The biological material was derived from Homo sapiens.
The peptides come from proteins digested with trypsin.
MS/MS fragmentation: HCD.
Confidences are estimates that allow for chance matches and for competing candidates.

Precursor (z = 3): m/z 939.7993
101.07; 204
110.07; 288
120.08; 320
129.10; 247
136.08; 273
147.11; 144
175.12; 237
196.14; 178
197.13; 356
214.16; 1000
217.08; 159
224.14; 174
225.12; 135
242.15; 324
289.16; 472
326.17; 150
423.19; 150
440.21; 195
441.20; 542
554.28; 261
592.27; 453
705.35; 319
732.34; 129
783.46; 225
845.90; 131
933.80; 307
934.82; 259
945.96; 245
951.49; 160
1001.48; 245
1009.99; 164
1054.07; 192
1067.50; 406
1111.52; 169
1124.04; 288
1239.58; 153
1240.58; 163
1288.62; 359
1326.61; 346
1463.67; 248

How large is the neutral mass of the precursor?
First m/z − 1.00728, then × 3: 2816.376 Da.

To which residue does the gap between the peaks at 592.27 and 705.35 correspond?
The residue mass of leucine or isoleucine (L/I) is 113.08, which matches the gap of 113.08.

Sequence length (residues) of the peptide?
The peptide has 24 residues.

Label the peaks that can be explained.
mz,ion
214.16,a2
441.20,b4-NH3
289.16,y2
592.27,y5
1067.50,y18 2+
1288.62,y22 2+
1326.61,y11
242.15,b2
120.08,immonium F
705.35,y6
933.80,parent-H2O 3+
110.07,immonium H
1124.04,y19 2+
554.28,b5-NH3
1463.67,y12
945.96,y16 2+
1001.48,y17-NH3 2+
175.12,y1
101.07,a1
440.21,b4-H2O
224.14,b2-H2O
1111.52,y9
1009.99,y17 2+
1240.58,y10 isotope
951.49,y8
217.08,int. TD
1239.58,y10
326.17,b3-NH3
225.12,b2-NH3
845.90,y14 2+
732.34,y12 2+

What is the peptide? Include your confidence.
QITDLLDQSIQVHSQC(cam)FVITSDNR
Chance of being right: 0.99